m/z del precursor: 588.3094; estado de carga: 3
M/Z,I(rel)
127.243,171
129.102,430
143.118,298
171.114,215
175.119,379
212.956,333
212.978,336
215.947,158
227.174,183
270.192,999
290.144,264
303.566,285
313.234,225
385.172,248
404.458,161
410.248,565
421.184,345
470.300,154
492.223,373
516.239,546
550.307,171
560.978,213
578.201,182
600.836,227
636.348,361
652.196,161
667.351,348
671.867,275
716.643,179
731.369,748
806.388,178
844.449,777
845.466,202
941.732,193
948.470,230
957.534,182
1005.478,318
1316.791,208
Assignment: RLC(triox)AATAAILSKPEDR
ID confidence: 90%
Mods: trioxidation on C3
Intensity explained: 51%
Backbone bonds with an ion: 11 of 15
Neutral mass: 1761.906 Da
Stretches of unproven order: R1-L2, S11-K12, P13-E14
Peak assignments: 270.192 (b2), 844.449 (y7), 731.369 (y6), 516.239 (y4), 175.119 (y1), 492.223 (b4), 636.348 (y12(2+)), 421.184 (b3), 671.867 (y13(2+)), 290.144 (y2), 600.836 (y11(2+)), 227.174 (int IL), 957.534 (y8), 806.388 (b8), 550.307 (y10(2+))

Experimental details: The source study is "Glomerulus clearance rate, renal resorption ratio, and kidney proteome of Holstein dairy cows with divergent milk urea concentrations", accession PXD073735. Origin (species): Bos taurus. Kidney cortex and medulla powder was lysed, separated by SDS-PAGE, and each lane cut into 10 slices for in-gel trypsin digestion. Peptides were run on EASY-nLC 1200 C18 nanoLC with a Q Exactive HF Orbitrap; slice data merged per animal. Digestion protease: trypsin. Run on Q Exactive HF.